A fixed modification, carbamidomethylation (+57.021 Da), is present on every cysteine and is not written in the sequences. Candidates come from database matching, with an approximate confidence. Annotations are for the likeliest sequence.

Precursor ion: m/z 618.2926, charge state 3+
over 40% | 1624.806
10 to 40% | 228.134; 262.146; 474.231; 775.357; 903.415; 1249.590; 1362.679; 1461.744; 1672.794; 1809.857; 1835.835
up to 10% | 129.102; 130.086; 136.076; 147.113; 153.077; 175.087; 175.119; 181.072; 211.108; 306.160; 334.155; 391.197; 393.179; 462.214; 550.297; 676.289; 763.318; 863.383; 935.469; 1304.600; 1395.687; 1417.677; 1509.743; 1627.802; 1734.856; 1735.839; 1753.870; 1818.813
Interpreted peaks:
* 147.113 = y1 +K
* 393.179 = y3 +MD
* 1395.687 = y12
* 1509.743 = y13 +N
* 1672.794 = y14 +Y
* 181.072 = b1 +(+43.01)-H
* 129.102 = y1-H2O
* 130.086 = y1-NH3
* 153.077 = a1
* 136.076 = immonium Y
Best match: (+43.01)-HYNGGVLRDEYIMDK (prob. 40%)
Measured neutral mass: 1851.856 Da

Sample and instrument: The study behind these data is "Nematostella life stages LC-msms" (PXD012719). Organism of origin: Nematostella vectensis. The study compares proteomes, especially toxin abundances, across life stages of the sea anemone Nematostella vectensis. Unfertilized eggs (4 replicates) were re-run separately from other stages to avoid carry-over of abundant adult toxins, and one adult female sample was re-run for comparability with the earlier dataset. Protease used: trypsin. Data were collected on Q Exactive. The peak lists were processed by MaxQuant, which moves fragments of known charge to their 1+ m/z.